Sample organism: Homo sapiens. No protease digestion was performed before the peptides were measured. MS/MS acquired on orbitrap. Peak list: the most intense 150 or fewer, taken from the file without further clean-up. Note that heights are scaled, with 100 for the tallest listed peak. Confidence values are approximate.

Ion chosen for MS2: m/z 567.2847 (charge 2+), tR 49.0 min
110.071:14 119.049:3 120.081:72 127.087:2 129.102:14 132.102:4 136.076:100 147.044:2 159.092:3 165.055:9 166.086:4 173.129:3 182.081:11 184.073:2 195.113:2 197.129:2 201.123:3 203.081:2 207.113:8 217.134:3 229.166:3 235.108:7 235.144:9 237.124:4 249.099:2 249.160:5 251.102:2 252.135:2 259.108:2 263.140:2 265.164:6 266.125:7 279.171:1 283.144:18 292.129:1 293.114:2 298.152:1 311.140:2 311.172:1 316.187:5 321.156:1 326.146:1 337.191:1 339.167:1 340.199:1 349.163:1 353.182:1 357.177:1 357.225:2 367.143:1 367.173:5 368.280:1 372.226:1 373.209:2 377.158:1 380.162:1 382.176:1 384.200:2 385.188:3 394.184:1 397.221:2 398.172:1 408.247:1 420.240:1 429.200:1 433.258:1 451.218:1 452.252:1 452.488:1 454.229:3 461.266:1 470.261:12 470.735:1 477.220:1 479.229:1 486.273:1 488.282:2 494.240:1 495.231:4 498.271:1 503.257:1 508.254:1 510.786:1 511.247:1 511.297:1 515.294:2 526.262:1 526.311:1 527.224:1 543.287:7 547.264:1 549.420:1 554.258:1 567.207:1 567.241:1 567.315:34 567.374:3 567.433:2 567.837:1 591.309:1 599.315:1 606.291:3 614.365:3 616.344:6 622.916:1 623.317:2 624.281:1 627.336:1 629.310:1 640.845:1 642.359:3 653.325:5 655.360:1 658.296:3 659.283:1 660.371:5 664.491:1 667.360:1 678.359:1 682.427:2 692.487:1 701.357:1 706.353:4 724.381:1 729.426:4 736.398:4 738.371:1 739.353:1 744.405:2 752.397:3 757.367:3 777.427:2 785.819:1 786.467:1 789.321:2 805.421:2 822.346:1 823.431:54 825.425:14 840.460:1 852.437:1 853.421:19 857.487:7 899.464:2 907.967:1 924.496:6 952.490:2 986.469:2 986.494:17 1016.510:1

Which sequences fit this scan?
FYSIRGEVY (99%)

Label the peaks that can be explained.
182.081	y1
623.317	y5
736.398	y6
823.431	y7
986.494	y8
311.140	b2
398.172	b3
667.360	b5
724.381	b6
853.421	b7
952.490	b8
263.140	y2-H2O
606.291	y5-NH3
805.421	y7-H2O
380.162	b3-H2O
283.144	a2
825.425	a7
924.496	a8
173.129	internal SI-CO
201.123	internal SI
251.102	internal YS
357.225	internal SIR
120.081	immonium F
136.076	immonium Y

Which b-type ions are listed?
b2, b3, b5, b6, b7 and b8.

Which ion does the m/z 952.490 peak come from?
Identity of m/z 952.490: b8 - the first 8 residues (FYSIRGEV), charge 1+.

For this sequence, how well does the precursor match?
The mass error is -0.4 ppm, as the calculated m/z is 567.2849.

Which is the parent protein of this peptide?
Dexamethasone-induced Ras-related protein 1 (RASD1, Q9Y272), residues 64 to 72.